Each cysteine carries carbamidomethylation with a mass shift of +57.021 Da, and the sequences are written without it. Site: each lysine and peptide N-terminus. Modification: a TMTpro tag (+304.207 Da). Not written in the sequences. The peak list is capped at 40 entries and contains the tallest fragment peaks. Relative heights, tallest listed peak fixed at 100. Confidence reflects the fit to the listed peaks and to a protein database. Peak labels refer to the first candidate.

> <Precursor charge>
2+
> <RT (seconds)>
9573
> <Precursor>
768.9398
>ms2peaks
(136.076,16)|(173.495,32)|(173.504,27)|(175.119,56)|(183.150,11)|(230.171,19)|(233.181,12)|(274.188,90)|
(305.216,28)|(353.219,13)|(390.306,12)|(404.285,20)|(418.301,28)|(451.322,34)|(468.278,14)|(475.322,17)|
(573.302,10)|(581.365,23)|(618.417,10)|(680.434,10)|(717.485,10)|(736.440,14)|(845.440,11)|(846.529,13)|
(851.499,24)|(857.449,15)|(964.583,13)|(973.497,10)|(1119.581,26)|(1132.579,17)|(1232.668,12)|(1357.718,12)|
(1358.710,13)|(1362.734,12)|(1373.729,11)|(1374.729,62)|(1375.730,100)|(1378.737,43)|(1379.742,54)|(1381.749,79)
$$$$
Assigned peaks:
  274.188 y2
  175.119 y1
  418.301 b1
  305.216 whole tag
  1119.581 y10
  851.499 b5
  581.365 b2
  136.076 immonium Y
  857.449 y8
  964.583 b6
  390.306 a1
  680.434 b3
  573.302 y5
Ranked matches:
  IYVGNLPSDVR [secure, 99%]
Monoisotopic mass: 1535.8632 Da
Precursor error: +1.2 ppm
Matched intensity: 34%
Bond coverage: 7 of 10
Protein match: Serine/arginine-rich splicing factor 9 (Srsf9, Q9D0B0)
Location: 17-27
Taxon: Mus musculus
Precursor neutral mass: 1535.865 Da
Residues whose order the peaks leave open: G4-N5, P7-D9

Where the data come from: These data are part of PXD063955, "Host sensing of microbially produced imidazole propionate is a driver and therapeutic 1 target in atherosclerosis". Source species: Mus musculus. The enzyme used for digestion was trypsin. Spectra were acquired by HCD fragmentation; the instrument was Orbitrap Fusion.